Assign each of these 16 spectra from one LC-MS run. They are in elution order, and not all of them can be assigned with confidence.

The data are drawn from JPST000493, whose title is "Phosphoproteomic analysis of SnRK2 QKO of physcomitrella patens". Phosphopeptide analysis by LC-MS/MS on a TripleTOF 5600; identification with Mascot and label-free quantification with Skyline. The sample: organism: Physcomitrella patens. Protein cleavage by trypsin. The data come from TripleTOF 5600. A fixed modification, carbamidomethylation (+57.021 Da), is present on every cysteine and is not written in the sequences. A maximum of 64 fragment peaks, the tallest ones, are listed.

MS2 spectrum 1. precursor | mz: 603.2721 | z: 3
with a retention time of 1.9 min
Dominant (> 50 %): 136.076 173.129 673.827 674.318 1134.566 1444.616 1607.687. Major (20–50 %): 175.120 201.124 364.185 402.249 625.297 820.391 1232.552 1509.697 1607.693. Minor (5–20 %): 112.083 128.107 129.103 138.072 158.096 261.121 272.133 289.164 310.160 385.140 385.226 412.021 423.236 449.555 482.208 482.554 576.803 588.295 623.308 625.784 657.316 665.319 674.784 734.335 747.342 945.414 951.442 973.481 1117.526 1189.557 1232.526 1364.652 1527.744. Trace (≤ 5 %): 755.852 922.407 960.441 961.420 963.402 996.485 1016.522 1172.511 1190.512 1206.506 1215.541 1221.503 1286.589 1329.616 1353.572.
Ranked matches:
#1 TVYPDTGRYS[+79.9663]GELNR (0.98)
Mass error: +0.4 ppm
Share of listed intensity explained: 64%
Bond coverage: 7 of 14
Precursor neutral mass: 1806.794 Da
Order not shown by the fragments: T1-V2, P4-D5, T6-G7, R8-E12
Ions assigned: 136.076 is imm Y, 173.129 is a2, 175.120 is y1, 201.124 is b2, 272.133 is y2-NH3, 289.164 is y2, 364.185 is b3, 385.226 is y3-NH3, 402.249 is y3, 625.297 is y11-H3PO4++, 673.827 is y12-H3PO4++, 734.335 is b7, 820.391 is y7-H3PO4, 1134.566 is y10-H3PO4, 1232.552 is y10, 1444.616 is y12, 1509.697 is y13-H3PO4, 1607.687 is y13

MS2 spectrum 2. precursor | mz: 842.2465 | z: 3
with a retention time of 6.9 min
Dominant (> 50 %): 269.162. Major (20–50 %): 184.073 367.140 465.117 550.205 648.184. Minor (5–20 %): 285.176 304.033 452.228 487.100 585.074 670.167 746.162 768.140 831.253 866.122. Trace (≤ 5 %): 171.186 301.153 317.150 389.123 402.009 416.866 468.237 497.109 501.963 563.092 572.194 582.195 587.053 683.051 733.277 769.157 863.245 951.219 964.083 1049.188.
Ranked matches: unassigned
Precursor neutral mass: 2523.718 Da

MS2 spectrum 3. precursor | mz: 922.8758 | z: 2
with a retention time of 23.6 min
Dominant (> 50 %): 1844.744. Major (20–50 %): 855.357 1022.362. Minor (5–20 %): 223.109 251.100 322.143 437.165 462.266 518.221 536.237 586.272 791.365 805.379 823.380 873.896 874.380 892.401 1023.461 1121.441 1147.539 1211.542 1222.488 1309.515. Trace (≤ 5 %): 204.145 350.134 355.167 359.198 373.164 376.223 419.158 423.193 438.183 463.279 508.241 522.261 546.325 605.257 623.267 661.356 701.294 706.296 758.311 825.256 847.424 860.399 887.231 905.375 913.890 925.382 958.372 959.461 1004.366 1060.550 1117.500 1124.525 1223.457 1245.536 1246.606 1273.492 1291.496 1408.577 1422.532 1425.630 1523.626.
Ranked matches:
#1 SYADVSTVS[+79.9663]PGDYTM[+15.9949]R (0.99)
Mass error: +1.9 ppm
Share of listed intensity explained: 77%
Bond coverage: 12 of 15
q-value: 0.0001
Precursor neutral mass: 1843.737 Da
Order not shown by the fragments: S1-Y2, T14-R16
Ions assigned: 223.109 is a2, 251.100 is b2, 322.143 is b3, 350.134 is internal-YAD, 419.158 is b4-H2O, 437.165 is b4, 508.241 is a5, 518.221 is b5-H2O, 536.237 is b5, 586.272 is y4, 605.257 is b6-H2O, 623.267 is b6, 701.294 is y5, 706.296 is b7-H2O, 758.311 is y6, 791.365 is y7-CH4SO, 805.379 is b8-H2O, 823.380 is b8, 855.357 is y7, 873.896 is prec-H3PO4++, 892.401 is b9-H3PO4, 958.372 is y8-CH4SO, 1004.366 is y8-H2O, 1022.362 is y8, 1023.461 is y9-H3PO4, 1121.441 is y9, 1124.525 is y10-H3PO4, 1211.542 is y11-H3PO4, 1222.488 is y10, 1291.496 is y11-H2O, 1309.515 is y11, 1408.577 is y12, 1422.532 is b13, 1425.630 is b14-H3PO4, 1523.626 is y13, 1844.744 is prec

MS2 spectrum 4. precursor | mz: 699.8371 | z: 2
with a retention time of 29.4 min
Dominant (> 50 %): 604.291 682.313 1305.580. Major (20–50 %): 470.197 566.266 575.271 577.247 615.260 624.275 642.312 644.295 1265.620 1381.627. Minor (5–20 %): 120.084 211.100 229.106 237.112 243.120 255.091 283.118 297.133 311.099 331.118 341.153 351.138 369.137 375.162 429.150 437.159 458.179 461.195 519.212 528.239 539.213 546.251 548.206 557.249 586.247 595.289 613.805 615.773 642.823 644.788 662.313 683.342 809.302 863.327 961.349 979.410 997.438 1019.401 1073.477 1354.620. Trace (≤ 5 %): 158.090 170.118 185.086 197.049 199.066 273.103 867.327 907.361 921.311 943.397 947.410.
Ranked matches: no confident match
Precursor neutral mass: 1397.660 Da

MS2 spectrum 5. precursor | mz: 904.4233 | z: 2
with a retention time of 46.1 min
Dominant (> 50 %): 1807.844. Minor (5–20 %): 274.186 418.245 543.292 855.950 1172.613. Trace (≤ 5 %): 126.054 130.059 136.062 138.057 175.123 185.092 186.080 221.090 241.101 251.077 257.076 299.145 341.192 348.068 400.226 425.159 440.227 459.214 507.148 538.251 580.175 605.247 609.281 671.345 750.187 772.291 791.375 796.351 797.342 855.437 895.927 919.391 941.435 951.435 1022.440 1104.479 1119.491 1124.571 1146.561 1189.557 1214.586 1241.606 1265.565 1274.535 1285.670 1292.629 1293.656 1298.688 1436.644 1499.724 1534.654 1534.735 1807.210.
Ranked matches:
#1 IPSNGS[+79.9663]PGFSIQPGDVR (0.75)
#2 IPS[+79.9663]NGSPGFSIQPGDVR (0.10)
Localization is not certain.
Precursor neutral mass: 1806.832 Da
Ions assigned, assuming the first: 274.186 is y2, 538.251 is b6-H3PO4, 543.292 is y5, 671.345 is y6, 772.291 is b8-H2O, 855.437 is prec-H3PO4++, 1119.491 is b11-H2O, 1172.613 is y11, 1241.606 is y12-H3PO4, 1265.565 is b12, 1499.724 is y15-H3PO4, 1534.654 is b15, 1807.844 is prec

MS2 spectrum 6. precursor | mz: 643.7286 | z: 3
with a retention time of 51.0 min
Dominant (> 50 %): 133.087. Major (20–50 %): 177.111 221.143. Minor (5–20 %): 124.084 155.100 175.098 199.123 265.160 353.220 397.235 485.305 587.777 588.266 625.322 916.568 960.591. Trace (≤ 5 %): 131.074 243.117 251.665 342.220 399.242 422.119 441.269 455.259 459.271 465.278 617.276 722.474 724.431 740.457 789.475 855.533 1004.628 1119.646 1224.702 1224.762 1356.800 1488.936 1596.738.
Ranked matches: unidentified
Precursor neutral mass: 1928.164 Da

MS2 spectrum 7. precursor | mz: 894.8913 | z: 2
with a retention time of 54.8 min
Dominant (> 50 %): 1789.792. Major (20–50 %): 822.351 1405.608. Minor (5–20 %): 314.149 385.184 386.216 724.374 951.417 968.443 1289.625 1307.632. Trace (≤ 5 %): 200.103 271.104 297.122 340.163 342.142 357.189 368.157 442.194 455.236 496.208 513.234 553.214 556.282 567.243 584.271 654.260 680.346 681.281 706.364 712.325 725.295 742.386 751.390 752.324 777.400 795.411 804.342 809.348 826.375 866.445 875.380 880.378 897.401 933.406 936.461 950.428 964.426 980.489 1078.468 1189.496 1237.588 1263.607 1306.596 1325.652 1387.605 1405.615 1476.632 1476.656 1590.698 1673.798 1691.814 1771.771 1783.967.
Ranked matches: none found
Precursor neutral mass: 1787.768 Da

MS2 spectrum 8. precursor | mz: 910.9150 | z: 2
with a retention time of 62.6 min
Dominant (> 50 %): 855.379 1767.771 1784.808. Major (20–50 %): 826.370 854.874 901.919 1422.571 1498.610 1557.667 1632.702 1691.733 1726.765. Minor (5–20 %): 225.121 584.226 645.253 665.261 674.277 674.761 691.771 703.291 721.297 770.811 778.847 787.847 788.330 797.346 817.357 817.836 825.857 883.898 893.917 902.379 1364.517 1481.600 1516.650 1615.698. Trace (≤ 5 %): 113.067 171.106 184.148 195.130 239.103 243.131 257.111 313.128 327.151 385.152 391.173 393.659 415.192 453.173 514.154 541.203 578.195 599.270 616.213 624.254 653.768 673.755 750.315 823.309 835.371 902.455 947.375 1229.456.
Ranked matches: not identified
Precursor neutral mass: 1819.815 Da

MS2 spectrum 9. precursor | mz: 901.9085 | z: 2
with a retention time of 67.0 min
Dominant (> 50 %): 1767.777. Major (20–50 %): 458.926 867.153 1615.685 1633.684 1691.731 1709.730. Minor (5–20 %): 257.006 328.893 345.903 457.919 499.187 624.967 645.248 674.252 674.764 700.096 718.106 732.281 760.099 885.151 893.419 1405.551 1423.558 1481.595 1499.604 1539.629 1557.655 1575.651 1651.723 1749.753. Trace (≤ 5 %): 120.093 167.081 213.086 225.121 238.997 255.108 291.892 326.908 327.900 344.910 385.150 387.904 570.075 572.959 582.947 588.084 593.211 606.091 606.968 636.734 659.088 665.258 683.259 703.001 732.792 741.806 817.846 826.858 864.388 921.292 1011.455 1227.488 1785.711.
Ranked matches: no reliable match
Precursor neutral mass: 1801.802 Da

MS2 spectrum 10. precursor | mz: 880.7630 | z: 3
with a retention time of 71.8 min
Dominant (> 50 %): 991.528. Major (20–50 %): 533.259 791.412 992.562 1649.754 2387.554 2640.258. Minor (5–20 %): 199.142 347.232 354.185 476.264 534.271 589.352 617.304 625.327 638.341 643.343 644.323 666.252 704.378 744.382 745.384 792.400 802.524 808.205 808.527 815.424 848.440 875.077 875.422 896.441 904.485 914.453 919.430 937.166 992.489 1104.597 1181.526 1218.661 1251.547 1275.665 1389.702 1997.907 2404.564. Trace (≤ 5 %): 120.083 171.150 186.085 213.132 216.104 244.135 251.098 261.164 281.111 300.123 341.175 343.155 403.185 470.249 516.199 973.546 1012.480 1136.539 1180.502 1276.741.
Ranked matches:
#1 VVSQTQTST[+79.9663]PAANGNISLSDLETVK (0.65)
#2 VVSQTQTS[+79.9663]TPAANGNISLSDLETVK (0.30)
Localization is not certain.
Precursor neutral mass: 2639.267 Da
Ions assigned, assuming the first: 171.150 is a2, 186.085 is internal-AN, 199.142 is b2, 347.232 is y3, 476.264 is y4, 589.352 is y5, 625.327 is b6-H2O, 638.341 is y12++, 643.343 is b6, 704.378 is y6, 744.382 is b7, 791.412 is y7, 875.077 is prec-NH3+++, 896.441 is y17-H2O++, 904.485 is y8, 914.453 is b9-H3PO4, 991.528 is y9, 1104.597 is y10, 1180.502 is b11, 1218.661 is y11, 1251.547 is b12, 1275.665 is y12, 1389.702 is y13, 1649.754 is b16, 1997.907 is y19, 2640.258 is prec

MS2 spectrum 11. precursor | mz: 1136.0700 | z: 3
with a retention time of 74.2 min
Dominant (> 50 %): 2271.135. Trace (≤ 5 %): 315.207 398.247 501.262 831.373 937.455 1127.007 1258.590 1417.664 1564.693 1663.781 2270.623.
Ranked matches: not identified
Precursor neutral mass: 3405.188 Da

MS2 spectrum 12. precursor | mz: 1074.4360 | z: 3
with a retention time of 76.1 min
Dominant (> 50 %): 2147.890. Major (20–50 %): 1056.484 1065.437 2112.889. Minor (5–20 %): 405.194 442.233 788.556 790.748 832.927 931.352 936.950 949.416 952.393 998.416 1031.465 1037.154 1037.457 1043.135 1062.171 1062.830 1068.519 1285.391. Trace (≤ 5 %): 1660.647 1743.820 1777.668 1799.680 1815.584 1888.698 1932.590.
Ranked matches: not identified
Precursor neutral mass: 3220.286 Da

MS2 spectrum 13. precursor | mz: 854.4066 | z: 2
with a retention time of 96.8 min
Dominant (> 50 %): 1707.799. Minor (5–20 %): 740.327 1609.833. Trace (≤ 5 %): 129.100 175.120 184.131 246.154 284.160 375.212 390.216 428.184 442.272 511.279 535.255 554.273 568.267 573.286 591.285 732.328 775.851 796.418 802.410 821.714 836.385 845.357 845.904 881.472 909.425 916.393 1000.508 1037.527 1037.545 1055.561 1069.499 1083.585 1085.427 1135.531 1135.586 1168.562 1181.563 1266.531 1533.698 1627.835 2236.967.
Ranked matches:
#1 STLVGDPEGSRS[+79.9663]PVAR (0.65)
#2 STLVGDPEGS[+79.9663]RSPVAR (0.20)
Localization is not certain.
Precursor neutral mass: 1706.799 Da
Ions assigned, assuming the first: 175.120 is y1, 246.154 is y2, 284.160 is b3-H2O, 442.272 is y4, 568.267 is y10++, 573.286 is b6, 845.904 is prec-NH3++, 909.425 is y8, 1037.545 is y10-H3PO4, 1135.531 is y10, 1168.562 is b12-H3PO4, 1266.531 is b12, 1533.698 is b15, 1707.799 is prec

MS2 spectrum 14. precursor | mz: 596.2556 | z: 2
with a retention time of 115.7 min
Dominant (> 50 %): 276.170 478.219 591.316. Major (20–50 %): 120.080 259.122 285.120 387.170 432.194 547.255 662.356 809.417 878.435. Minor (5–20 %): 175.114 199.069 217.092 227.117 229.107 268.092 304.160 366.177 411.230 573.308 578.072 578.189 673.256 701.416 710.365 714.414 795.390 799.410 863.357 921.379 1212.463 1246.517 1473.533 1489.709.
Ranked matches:
#1 TNS[+79.9663]FALSDTR (0.90)
#2 T[+79.9663]NSFALSDTR (0.05)
Localization is not certain.
Mass error: -0.2 ppm
Share of listed intensity explained: 47%
Bond coverage: 4 of 9
Precursor neutral mass: 1190.497 Da
Order not shown by the fragments: T1-S3, L6-D8, T9-R10
Ions assigned, assuming the first: 120.080 is imm F, 276.170 is y2, 285.120 is b3-H3PO4, 432.194 is b4-H3PO4, 573.308 is y5-H2O, 591.316 is y5, 662.356 is y6, 809.417 is y7, 878.435 is y8-H3PO4

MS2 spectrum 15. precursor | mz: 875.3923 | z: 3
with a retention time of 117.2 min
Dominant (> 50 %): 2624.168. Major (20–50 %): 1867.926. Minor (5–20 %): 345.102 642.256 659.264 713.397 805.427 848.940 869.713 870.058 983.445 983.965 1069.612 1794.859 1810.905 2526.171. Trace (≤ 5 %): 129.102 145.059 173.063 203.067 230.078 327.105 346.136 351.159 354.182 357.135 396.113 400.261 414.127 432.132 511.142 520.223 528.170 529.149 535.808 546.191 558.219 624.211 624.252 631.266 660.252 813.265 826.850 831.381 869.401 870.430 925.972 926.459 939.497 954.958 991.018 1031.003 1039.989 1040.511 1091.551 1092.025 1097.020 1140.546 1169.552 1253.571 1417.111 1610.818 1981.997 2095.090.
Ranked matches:
#1 DGGDSNLGNSLS[+79.9663]NEDLSRPSERPK (0.60)
#2 DGGDSNLGNS[+79.9663]LSNEDLSRPSERPK (0.30)
Localization is not certain.
Precursor neutral mass: 2623.155 Da
Ions assigned, assuming the first: 129.102 is y1-H2O, 145.059 is a2, 203.067 is internal-DS, 230.078 is b3, 345.102 is b4, 400.261 is y3, 414.127 is b5-H2O, 432.132 is b5, 528.170 is b6-H2O, 529.149 is b6-NH3, 631.266 is a7, 659.264 is b7, 713.397 is y6, 805.427 is y14-H3PO4++, 848.940 is y15-H3PO4++, 869.401 is prec-H2O+++, 869.713 is prec-NH3+++, 939.497 is y8-NH3, 954.958 is y16++, 983.445 is y17++, 991.018 is y18-H3PO4++, 1031.003 is y18-H2O++, 1039.989 is y18++, 1069.612 is y9, 1091.551 is y20-H3PO4++, 1097.020 is y19++, 1140.546 is y20++, 1794.859 is y15, 1810.905 is y16-H3PO4, 1867.926 is y17-H3PO4, 2095.090 is y19-H3PO4, 2624.168 is prec

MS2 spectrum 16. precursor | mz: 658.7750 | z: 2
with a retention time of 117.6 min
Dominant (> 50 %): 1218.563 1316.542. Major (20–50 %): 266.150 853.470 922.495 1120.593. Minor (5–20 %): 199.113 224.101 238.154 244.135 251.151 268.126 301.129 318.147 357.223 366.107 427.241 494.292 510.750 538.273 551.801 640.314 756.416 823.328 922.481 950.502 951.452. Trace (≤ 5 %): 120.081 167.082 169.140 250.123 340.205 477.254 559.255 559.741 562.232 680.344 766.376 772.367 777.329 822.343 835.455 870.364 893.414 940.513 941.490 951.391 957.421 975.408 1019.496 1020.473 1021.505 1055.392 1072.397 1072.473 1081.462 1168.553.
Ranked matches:
#1 TPS[+79.9663]PVYHLS[+79.9663]R (0.80)
#2 T[+79.9663]PSPVYHLS[+79.9663]R (0.15)
Localization is not certain.
Precursor neutral mass: 1315.535 Da
Ions assigned, assuming the first: 268.126 is b3-H3PO4, 357.223 is y3-H3PO4, 366.107 is b3, 427.241 is y7-H3PO4++, 494.292 is y4-H3PO4, 559.255 is y9-H3PO4++, 562.232 is b5, 756.416 is y6-H3PO4, 777.329 is internal-PVYHLS[+79.9663], 853.470 is y7-H3PO4, 951.452 is y7, 957.421 is b8-H2O, 1020.473 is y8-H3PO4, 1316.542 is prec